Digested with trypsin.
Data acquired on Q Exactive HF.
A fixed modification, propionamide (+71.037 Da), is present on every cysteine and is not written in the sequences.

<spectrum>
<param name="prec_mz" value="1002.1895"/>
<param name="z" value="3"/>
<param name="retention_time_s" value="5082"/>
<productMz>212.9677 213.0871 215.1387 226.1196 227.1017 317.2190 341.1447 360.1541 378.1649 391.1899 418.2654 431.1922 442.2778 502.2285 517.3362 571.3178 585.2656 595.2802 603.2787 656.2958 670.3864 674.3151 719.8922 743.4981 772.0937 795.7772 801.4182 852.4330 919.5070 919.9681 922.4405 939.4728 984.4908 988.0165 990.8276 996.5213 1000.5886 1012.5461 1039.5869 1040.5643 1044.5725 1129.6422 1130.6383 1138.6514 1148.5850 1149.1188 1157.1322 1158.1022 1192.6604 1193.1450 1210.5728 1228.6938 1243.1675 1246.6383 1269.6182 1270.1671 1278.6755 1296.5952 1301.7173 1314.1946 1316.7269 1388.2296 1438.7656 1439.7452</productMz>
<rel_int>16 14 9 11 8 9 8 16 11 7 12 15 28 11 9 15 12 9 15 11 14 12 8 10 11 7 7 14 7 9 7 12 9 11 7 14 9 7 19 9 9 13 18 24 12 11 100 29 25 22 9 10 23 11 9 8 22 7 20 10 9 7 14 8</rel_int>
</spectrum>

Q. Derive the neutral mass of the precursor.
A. Using (m/z − 1.00728) × 3, the mass is 3003.547 Da.

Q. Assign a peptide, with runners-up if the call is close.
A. ETFAATAPQLHSNVVHYVQQIVEPLGR - 0.99

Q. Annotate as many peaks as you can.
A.
442.2778 → y4
571.3178 → y5
670.3864 → y6
1039.5869 → y9
1138.6514 → y10
1301.7173 → y11
1438.7656 → y12
719.8922 → y12++
919.5070 → y16++
988.0165 → y17++
1044.5725 → y18++
1157.1322 → y20++
1192.6604 → y21++
1243.1675 → y22++
1278.6755 → y23++
1314.1946 → y24++
378.1649 → b3
852.4330 → b16++
1270.1671 → y23-NH3++
213.0871 → b2-H2O
360.1541 → b3-H2O
431.1922 → b4-H2O
502.2285 → b5-H2O
603.2787 → b6-H2O
674.3151 → b7-H2O
996.5213 → precursor-NH3+++
226.1196 → internal PQ
227.1017 → internal EP
Probably co-isolated: QFAAIHAEAPEFVEM[+15.9949]SVEQEILVTGIK/3 at m/z 1001.51, with y3 317.2190, y4 418.2654, y5 517.3362, y7 743.4981, y10 1129.6422